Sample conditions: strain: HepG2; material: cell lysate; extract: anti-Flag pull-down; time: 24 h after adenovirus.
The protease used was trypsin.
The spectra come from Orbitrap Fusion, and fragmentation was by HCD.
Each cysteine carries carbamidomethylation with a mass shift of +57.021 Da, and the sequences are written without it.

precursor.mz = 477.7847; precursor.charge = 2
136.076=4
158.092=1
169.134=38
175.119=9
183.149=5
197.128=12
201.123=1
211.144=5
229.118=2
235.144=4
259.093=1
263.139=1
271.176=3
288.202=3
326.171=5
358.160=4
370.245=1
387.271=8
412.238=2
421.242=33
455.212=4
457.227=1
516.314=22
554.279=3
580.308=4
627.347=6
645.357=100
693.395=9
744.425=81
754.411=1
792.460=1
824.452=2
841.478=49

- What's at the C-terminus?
  R = arginine.

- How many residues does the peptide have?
  Number of residues: 8.

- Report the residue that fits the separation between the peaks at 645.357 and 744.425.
  That is a gap of 99.068, so it matches valine (V) (residue mass 99.068).

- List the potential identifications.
  IPVEEVLR
Match confidence: 99%
Not ruled out: none

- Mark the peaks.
  175.119 -> y_1, 288.202 -> y_2, 387.271 -> y_3, 516.314 -> y_4, 645.357 -> y_5, 744.425 -> y_6, 841.478 -> y_7, 421.242 -> y_7²⁺, 211.144 -> b_2, 158.092 -> y_1-NH3, 271.176 -> y_2-NH3, 370.245 -> y_3-NH3, 627.347 -> y_5-H2O, 824.452 -> y_7-NH3, 412.238 -> y_7-H2O²⁺, 183.149 -> a_2, 169.134 -> int. PV-CO, 197.128 -> int. PV, 201.123 -> int. VE-CO, 229.118 -> int. VE, 259.093 -> int. EE, 326.171 -> int. PVE, 358.160 -> int. VEE, 455.212 -> int. PVEE, 457.227 -> int. VEEV, 554.279 -> int. PVEEV